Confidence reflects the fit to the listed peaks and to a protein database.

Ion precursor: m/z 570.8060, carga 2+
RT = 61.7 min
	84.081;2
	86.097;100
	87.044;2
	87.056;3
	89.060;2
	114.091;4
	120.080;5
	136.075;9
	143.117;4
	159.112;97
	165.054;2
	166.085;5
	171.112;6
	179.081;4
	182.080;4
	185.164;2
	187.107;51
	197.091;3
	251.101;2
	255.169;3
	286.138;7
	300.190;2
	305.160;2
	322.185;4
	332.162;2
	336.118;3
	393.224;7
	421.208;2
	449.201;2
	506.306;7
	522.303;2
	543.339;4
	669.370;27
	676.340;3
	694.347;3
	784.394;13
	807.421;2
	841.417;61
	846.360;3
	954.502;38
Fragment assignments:
166.09,y1 +F
322.19,y2 +R
393.22,y3 +A
506.31,y4 +L
669.37,y5 +Y
784.39,y6 +D
841.42,y7 +G
421.21,y7++
954.50,y8 +I
187.11,b2 +SV
300.19,b3 +I
305.16,y2-NH3
159.11,a2
143.12,IG-CO internal
171.11,IG internal
286.14,IGD internal
336.12,GDY internal
449.20,IGDY internal
86.10,L/I immonium
120.08,F immonium
136.08,Y immonium
Assignment: SVIGDYLARF [0.99]
Modifications: none
Monoisotopic mass: 1139.5975 Da
Error: -0.1 ppm
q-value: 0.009
Protein's organism: Homo sapiens
Measured neutral mass: 1139.597 Da

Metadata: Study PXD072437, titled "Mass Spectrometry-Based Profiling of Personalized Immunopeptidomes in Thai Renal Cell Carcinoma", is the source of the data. The analysed material came from Homo sapiens. The sample: material: kidney tumour tissue; clinical group: renal cell carcinoma; extract: HLA class I immunopeptides (W6/32 immunoprecipitation); fraction: 9. Data were acquired on peptides that had not been treated with a protease. Spectra from Q Exactive HF.